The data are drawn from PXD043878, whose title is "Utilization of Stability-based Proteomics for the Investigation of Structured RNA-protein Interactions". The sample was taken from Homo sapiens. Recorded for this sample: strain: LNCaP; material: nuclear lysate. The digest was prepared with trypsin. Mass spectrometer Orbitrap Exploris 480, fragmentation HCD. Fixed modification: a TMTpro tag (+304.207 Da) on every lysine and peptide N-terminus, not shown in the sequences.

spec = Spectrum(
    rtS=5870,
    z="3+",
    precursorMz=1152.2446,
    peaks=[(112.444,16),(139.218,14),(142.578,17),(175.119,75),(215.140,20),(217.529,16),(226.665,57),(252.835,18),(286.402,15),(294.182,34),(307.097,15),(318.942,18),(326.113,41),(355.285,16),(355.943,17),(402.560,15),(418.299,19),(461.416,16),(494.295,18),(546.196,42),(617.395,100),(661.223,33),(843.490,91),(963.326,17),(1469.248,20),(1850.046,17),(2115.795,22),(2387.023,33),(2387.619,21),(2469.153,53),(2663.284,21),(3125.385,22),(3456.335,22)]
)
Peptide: IAGAPEPLTVTAPSLTIAENMADLIDGYC(triox)R
Confidence in the match: possible
Fragment assignments: 175.119 [y1], 326.113 [y2], 546.196 [y4], 661.223 [y5], 418.299 [b1], 617.395 [b4], 843.490 [b6], 215.140 [int LT]